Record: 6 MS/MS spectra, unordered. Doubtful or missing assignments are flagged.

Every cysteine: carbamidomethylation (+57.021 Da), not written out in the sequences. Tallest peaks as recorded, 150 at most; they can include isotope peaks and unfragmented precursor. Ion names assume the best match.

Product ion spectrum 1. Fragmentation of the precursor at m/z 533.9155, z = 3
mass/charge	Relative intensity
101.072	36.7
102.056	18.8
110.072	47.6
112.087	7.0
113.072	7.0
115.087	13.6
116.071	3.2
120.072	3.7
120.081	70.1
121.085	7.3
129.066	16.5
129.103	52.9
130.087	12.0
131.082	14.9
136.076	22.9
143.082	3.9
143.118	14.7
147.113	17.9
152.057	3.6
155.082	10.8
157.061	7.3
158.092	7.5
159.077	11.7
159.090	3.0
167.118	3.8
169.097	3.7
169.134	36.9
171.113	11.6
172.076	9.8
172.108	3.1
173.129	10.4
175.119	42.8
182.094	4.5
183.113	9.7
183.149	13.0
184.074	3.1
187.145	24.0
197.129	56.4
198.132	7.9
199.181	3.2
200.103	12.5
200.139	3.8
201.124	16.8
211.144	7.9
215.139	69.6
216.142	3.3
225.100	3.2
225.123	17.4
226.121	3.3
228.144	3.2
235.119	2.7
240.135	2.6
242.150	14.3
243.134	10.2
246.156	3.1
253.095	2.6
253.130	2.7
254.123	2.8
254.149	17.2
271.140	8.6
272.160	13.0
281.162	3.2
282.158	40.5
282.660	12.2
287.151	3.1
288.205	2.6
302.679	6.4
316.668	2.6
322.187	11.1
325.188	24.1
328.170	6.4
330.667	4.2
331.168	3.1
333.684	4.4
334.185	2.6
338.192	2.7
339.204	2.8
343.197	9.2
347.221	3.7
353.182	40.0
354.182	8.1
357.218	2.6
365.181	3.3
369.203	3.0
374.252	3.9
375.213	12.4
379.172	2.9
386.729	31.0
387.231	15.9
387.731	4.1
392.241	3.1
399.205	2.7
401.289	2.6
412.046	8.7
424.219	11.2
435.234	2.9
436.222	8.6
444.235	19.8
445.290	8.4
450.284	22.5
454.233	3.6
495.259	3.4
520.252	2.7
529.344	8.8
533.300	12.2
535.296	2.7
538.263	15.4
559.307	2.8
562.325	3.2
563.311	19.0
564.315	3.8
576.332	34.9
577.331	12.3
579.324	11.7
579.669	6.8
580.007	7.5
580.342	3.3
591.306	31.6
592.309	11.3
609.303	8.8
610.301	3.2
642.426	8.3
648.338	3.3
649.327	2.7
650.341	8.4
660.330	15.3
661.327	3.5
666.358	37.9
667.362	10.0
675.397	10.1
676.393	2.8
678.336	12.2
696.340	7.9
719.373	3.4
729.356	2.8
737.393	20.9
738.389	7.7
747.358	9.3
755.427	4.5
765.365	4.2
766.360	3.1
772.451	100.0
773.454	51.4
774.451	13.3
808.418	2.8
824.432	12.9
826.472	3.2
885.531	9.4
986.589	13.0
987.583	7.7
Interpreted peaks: 102.056 imm E, 112.087 imm R-NH3, 120.081 imm F, 121.085 imm F 13C, 129.103 y1-H2O+, 130.087 y1-NH3+, 147.113 y1+, 228.144 b2+, 281.162 y4-H2O++, 333.684 y5++, 334.185 y5++ 13C, 347.221 a3+, 369.203 y6++, 375.213 b3+, 444.235 b4-H3PO4+, 450.284 y3+, 579.324 y4+, 591.306 b5-H3PO4+, 592.309 b5-H3PO4+ 13C, 648.338 y5-H2O+, 649.327 y5-NH3+, 666.358 y5+, 667.362 y5+ 13C, 678.336 b6-H3PO4+, 719.373 y6-H2O+, 737.393 y6+, 765.365 b7-H3PO4+, 824.432 y7+
Candidate peptides: {"RAFS[Phospho]FSSASEFRK": 0.75, "RAFSFS[Phospho]SASEFRK": 0.20}
Same sequence; the site is what is uncertain.

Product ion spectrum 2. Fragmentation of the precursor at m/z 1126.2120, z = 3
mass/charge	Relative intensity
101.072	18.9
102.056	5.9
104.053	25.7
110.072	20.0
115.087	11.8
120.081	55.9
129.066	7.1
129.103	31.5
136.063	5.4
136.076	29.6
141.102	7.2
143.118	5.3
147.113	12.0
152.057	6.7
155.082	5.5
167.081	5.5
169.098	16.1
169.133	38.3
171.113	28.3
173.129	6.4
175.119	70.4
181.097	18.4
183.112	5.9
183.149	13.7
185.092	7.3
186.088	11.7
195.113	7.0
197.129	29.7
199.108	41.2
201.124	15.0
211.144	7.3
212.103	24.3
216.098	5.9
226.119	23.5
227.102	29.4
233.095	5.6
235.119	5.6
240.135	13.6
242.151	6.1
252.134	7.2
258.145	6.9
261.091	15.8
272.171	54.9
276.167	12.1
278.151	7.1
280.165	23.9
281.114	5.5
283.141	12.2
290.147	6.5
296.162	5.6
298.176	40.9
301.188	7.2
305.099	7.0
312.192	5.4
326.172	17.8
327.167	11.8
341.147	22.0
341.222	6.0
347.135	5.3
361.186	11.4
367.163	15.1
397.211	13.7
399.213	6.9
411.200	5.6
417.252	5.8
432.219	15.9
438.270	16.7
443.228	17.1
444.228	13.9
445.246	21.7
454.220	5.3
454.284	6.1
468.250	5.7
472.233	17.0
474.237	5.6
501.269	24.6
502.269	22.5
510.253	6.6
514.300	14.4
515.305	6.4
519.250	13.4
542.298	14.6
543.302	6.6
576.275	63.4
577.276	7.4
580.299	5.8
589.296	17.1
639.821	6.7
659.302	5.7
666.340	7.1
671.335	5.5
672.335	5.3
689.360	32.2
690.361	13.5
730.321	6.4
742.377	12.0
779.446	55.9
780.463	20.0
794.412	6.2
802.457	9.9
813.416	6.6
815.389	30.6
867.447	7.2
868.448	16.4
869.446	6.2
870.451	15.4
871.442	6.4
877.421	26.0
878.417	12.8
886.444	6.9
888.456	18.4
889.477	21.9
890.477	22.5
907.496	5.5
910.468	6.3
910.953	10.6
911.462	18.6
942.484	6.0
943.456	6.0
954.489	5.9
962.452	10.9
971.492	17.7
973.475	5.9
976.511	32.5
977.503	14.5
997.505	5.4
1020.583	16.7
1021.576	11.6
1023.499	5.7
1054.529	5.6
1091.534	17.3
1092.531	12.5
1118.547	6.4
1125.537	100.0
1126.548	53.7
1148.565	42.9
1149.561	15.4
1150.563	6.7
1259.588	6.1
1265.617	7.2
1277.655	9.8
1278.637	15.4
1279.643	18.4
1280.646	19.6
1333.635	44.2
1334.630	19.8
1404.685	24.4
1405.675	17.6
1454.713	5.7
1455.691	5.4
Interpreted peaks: 101.072 imm Q, 120.081 imm F, 129.066 internal AG, 136.076 imm Y, 169.133 internal PV-CO, 171.113 a2+, 173.129 internal LS-CO, 175.119 y1+, 181.097 y3++, 183.112 internal LS-H2O, 186.088 internal GQ, 197.129 internal PV, 199.108 b2+, 201.124 internal LS, 216.098 internal GSA, 240.135 internal SGL-H2O, 242.151 internal LAG, 258.145 internal SGL, 280.165 b3-H2O+, 290.147 y2+, 298.176 b3+, 361.186 y3+, 417.252 a4+, 432.219 y4+, 445.246 b4+, 519.250 y5+, 576.275 y6+, 577.276 y6+ 13C, 589.296 b6+, 689.360 y7+, 690.361 y7+ 13C, 794.412 b16-H3PO4++, 802.457 y8+, 870.451 b9-H2O+, 871.442 b9-NH3+, 888.456 b9+, 889.477 y9+, 890.477 y9+ 13C, 971.492 b10-H3PO4+, 976.511 y10+, 1091.534 y11+, 1092.531 y33+++, 1148.565 y12+, 1149.561 y12+ 13C, 1150.563 y12+ 13C2, 1259.588 y13-NH3+, 1265.617 b12+, 1333.635 y14+, 1334.630 y14+ 13C, 1404.685 y15+
Candidate peptides: {"TPVFSGGNKT[Phospho]PVYSGLSSLAGQGDSSLLGSAADR": 0.90}

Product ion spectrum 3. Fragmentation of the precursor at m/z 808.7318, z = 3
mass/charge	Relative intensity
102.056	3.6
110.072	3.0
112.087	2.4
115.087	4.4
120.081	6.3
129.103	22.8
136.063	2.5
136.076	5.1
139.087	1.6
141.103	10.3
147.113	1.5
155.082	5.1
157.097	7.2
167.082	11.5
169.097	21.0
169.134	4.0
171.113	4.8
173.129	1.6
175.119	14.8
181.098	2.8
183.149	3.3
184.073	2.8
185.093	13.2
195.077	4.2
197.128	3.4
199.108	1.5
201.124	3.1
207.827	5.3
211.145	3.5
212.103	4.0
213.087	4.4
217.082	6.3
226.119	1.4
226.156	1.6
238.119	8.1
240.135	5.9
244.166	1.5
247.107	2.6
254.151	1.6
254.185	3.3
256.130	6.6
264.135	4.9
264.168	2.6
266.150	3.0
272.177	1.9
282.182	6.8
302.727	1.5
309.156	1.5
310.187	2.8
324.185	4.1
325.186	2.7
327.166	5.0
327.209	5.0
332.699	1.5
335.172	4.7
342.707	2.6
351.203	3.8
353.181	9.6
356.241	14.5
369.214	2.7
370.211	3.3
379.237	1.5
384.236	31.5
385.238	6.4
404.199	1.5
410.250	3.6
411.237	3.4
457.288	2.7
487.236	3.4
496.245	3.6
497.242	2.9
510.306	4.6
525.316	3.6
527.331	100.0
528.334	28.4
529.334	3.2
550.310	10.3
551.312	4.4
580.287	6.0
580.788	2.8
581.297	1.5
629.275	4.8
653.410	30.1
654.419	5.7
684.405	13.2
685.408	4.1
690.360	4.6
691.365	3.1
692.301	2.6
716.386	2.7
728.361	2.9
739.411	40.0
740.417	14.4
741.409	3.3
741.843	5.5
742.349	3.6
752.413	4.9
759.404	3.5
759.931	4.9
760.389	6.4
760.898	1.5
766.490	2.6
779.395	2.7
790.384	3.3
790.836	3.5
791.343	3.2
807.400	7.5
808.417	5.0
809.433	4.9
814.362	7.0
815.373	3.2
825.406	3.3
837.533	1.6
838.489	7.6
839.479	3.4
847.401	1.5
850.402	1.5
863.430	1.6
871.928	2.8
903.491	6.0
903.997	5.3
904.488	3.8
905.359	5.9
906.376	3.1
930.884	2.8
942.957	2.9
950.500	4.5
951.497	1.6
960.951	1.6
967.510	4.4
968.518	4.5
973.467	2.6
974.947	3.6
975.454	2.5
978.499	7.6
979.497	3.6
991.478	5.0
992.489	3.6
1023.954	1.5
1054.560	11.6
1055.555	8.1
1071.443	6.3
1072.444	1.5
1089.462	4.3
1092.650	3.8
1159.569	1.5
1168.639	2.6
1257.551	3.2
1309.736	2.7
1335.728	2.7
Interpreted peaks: 102.056 imm E, 112.087 imm R-NH3, 141.103 internal PA-CO, 157.097 internal PS-CO, 167.082 internal PS-H2O, 169.097 internal PA, 169.134 internal VP-CO, 171.113 internal GI, 173.129 internal IS-CO, 175.119 y1+, 183.149 internal IP-CO, 185.093 internal PS, 197.128 internal VP, 201.124 internal IS, 211.145 internal IP, 213.087 internal PD, 217.082 internal SE, 238.119 internal SPA-H2O, 256.130 internal SPA, 264.168 y5++, 282.182 internal PAI, 324.185 b7-H3PO4++, 325.186 internal GGIP, 353.181 internal PSPA, 356.241 a4+, 369.214 internal SPAI, 370.211 y7++, 384.236 b4+, 385.238 b4+ 13C, 404.199 b8-H3PO4++, 411.237 y8-NH3++, 496.245 b10-H3PO4++, 510.306 y5-NH3+, 527.331 y5+, 528.334 y5+ 13C, 529.334 y5+ 13C2, 550.310 b6-H3PO4+, 551.312 b6-H3PO4+ 13C, 580.287 b12-H3PO4++, 580.788 b12-H3PO4++ 13C, 629.275 b12++, 739.411 y7+, 740.417 y7+ 13C, 838.489 y8+, 905.359 b8+, 950.500 y9-NH3+, 951.497 y9-NH3+ 13C, 967.510 y9+, 968.518 y9+ 13C, 991.478 b10-H3PO4+, 992.489 b10-H3PO4+ 13C, 1054.560 y10+, 1055.555 y10+ 13C, 1071.443 b10-H2O+, 1072.444 b10-H2O+ 13C, 1089.462 b10+, 1159.569 b12-H3PO4+, 1257.551 b12+, 1335.728 y13+
Candidate peptides: {"RGGIPS[Phospho]PCPSPAISEVPDPLAAR": 0.80, "RGGIPSPCPS[Phospho]PAISEVPDPLAAR": 0.15}
Same sequence; the site is what is uncertain.

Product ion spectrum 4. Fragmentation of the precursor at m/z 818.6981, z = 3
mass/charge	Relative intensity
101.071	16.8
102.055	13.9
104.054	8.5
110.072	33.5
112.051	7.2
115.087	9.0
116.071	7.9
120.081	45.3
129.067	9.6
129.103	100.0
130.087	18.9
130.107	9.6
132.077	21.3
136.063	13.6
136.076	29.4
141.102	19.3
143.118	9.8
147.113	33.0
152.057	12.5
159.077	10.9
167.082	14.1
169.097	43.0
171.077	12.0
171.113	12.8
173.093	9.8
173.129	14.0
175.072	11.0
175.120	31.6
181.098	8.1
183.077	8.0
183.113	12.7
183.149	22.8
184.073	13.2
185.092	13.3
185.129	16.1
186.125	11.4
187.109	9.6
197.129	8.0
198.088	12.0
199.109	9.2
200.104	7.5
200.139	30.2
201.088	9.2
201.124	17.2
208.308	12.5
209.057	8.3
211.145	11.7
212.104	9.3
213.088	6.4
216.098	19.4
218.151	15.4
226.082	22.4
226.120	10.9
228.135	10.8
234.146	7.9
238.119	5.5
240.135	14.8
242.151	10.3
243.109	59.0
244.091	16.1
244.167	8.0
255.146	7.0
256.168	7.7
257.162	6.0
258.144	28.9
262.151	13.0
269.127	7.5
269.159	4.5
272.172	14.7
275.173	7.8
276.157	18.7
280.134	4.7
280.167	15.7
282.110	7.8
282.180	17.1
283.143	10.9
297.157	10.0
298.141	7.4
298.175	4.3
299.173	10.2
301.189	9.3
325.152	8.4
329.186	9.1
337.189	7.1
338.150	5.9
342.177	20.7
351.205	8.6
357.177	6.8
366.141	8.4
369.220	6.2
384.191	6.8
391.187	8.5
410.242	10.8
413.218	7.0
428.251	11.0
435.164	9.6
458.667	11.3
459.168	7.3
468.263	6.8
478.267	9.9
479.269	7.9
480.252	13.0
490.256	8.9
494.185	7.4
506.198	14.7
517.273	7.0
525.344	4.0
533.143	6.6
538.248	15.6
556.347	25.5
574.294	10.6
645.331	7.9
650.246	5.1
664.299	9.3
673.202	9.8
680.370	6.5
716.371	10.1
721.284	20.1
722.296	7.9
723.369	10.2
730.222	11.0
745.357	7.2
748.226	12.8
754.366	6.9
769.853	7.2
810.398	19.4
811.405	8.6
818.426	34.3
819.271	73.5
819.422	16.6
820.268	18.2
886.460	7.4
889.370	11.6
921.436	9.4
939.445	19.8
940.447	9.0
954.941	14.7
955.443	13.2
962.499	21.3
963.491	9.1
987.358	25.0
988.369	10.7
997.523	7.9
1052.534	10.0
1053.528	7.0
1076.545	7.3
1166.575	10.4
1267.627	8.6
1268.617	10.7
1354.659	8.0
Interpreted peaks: 102.055 imm E, 110.072 imm H, 120.081 imm F, 129.103 y1-H2O+, 130.087 y1-NH3+, 130.107 y1-H2O+ 13C, 147.113 y1+, 198.088 internal ASG-H2O, 201.088 a2+, 216.098 internal ASG, 226.120 internal GAP, 240.135 internal APA, 258.144 y2-H2O+, 276.157 y2+, 282.180 internal PAL, 297.157 internal GAPA, 329.186 internal TNI, 338.150 a3+, 357.177 internal NIE, 366.141 b3+, 391.187 y3+, 435.164 b4-H3PO4+, 458.667 b9++, 459.168 b9++ 13C, 494.185 b10++, 506.198 b5-H3PO4+, 533.143 b4+, 538.248 y4+, 650.246 b7-H3PO4+, 673.202 b6-H2O+, 721.284 b8-H3PO4+, 723.369 y6+, 730.222 b7-H2O+, 748.226 b7+, 810.398 y7+, 811.405 y7+ 13C, 889.370 b10-H3PO4+, 921.436 y8-H2O+, 939.445 y8+, 940.447 y8+ 13C, 987.358 b10+, 988.369 b10+ 13C, 1052.534 y9+, 1166.575 y10+, 1267.627 y11+, 1354.659 y12+
Candidate peptides: {"[Acetyl]-ADHS[Phospho]ASGAPALSTNIESGKFDEK": 0.95}

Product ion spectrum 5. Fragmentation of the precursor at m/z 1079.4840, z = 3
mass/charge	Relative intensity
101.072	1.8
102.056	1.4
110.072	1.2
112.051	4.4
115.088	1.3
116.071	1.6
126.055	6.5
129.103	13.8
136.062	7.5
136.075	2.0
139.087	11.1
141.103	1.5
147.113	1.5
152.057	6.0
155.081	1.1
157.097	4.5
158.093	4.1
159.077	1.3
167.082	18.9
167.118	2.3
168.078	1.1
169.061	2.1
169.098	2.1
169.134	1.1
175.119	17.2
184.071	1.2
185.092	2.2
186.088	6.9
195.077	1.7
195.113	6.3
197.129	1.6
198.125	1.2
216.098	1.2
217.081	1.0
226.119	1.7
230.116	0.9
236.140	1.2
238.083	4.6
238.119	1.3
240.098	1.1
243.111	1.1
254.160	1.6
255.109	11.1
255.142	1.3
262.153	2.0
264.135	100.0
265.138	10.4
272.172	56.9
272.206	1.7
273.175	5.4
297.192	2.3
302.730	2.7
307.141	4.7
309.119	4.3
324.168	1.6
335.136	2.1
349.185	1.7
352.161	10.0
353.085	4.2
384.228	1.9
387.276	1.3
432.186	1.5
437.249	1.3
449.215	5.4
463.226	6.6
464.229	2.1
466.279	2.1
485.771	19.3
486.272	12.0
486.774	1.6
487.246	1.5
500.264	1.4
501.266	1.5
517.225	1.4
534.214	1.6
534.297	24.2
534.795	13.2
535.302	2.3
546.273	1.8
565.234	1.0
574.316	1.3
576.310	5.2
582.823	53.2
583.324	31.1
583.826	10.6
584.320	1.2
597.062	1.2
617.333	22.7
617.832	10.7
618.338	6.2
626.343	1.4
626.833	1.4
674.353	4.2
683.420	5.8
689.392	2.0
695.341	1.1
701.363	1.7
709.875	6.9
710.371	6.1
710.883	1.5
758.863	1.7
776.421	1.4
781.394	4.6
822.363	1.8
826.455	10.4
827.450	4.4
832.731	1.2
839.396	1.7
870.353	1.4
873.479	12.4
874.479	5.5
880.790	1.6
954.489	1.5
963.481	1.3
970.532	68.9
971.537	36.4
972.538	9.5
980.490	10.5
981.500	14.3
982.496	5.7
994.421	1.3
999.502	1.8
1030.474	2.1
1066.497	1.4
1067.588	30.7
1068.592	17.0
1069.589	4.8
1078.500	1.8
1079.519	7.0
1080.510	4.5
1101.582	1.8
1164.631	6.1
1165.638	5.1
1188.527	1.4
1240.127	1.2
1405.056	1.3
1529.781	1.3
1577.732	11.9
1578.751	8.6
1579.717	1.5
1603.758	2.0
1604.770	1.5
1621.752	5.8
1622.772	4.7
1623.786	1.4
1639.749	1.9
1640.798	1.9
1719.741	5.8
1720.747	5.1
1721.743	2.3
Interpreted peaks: 101.072 imm Q, 158.093 y1-NH3+, 175.119 y1+, 262.153 y2+, 349.185 y3+, 353.085 internal ANS[Phospho], 437.249 y8++, 463.226 y4+, 464.229 y4+ 13C, 485.771 y9++, 486.272 y9++ 13C, 486.774 y9++ 13C2, 534.297 y10++, 534.795 y10++ 13C, 574.316 y11-NH3++, 576.310 y5+, 582.823 y11++, 583.324 y11++ 13C, 583.826 y11++ 13C2, 617.333 y12-H3PO4++, 617.832 y12-H3PO4++ 13C, 618.338 y12-H3PO4++ 13C2, 674.353 y13-H3PO4++, 689.392 y6+, 709.875 y14-H3PO4++, 710.371 y14-H3PO4++ 13C, 758.863 y14++, 776.421 y7+, 873.479 y8+, 874.479 y8+ 13C, 970.532 y9+, 971.537 y9+ 13C, 972.538 y9+ 13C2, 1067.588 y10+, 1068.592 y10+ 13C, 1069.589 y10+ 13C2, 1164.631 y11+, 1165.638 y11+ 13C
Candidate peptides: {"S[Phospho]SPTWGGRPDQPMSRANS[Phospho]PPPPSLINSSR": 0.45, "SS[Phospho]PTWGGRPDQPMSRANS[Phospho]PPPPSLINSSR": 0.40, "SSPT[Phospho]WGGRPDQPMSRANS[Phospho]PPPPSLINSSR": 0.05, "S[Phospho]S[Phospho]PTWGGRPDQPMSRANSPPPPSLINSSR": 0.05}
Same sequence; the site is what is uncertain.

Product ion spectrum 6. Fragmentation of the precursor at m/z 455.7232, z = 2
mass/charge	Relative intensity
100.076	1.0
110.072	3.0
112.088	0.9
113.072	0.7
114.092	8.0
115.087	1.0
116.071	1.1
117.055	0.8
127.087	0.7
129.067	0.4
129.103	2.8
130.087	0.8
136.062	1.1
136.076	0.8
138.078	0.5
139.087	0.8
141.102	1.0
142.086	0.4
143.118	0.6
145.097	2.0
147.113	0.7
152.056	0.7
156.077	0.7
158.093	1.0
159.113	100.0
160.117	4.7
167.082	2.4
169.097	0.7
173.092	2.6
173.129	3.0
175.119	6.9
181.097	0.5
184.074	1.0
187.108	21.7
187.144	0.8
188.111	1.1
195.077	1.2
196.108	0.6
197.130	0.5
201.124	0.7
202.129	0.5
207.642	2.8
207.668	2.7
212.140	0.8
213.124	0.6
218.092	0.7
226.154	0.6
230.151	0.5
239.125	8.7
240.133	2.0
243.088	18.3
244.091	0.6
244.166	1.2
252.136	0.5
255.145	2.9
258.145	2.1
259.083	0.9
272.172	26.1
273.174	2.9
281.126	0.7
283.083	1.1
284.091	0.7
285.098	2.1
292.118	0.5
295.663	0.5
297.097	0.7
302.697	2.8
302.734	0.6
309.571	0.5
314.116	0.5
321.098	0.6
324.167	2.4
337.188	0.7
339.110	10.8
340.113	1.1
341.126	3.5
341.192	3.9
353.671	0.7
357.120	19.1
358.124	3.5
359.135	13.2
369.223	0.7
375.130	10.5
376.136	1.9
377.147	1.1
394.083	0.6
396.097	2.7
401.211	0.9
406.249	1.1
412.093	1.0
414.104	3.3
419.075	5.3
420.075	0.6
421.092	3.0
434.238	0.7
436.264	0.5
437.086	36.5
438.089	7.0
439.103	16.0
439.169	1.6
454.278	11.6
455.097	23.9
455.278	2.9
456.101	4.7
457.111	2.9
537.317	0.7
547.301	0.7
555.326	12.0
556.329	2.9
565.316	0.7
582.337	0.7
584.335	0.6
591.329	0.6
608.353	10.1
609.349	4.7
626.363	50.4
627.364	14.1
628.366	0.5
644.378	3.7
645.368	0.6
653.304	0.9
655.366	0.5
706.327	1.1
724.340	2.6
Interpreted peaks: 112.088 imm R-NH3, 145.097 internal AT-CO, 158.093 y1-NH3+, 159.113 a2+, 160.117 a2+ 13C, 169.097 b2-H2O+, 173.092 internal AT, 175.119 y1+, 187.108 b2+, 188.111 b2+ 13C, 230.151 a3+, 240.133 b3-H2O+, 255.145 y2-NH3+, 258.145 b3+, 272.172 y2+, 273.174 y2+ 13C, 341.192 y3-H3PO4+, 353.671 y6-H2O++, 439.169 y3+, 555.326 y5-H3PO4+, 556.329 y5-H3PO4+ 13C, 626.363 y6-H3PO4+, 627.364 y6-H3PO4+ 13C, 628.366 y6-H3PO4+ 13C2, 653.304 y5+, 706.327 y6-H2O+, 724.340 y6+
Candidate peptides: {"SVATLS[Phospho]PR": 0.95}

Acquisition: Biological source: Neurospora crassa. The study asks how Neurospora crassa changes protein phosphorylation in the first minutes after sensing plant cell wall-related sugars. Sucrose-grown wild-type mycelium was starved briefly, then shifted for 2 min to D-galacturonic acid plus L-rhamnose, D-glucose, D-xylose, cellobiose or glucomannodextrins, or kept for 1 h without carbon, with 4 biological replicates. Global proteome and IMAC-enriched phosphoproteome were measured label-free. Protease: trypsin. MS/MS acquired on Q Exactive.